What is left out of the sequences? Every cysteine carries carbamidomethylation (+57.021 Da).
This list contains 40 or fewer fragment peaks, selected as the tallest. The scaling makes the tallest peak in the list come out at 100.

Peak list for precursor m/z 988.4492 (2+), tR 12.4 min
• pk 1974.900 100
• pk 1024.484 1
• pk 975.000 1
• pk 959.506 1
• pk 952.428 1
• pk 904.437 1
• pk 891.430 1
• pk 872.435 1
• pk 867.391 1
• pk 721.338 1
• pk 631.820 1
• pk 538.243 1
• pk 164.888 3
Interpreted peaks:
| m/z | ion |
|---|---|
| 538.243 | y4 |
| 952.428 | y8 |
| 867.391 | y14²⁺ |
| 1024.484 | b8 |
Peptide call: IEWLESHQ(deam)DADIEDFK 50%
Precursor neutral mass: 1974.884 Da

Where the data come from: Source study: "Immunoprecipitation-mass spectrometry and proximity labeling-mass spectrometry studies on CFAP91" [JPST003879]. The origin of the sample is Mus musculus. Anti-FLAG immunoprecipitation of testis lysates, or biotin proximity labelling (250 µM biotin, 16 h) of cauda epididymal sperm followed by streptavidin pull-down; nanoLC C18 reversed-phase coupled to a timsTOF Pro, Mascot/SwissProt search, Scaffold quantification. Conditions of this sample: method: nanoLC-MS/MS, timsTOF Pro. The proteins had been digested by trypsin.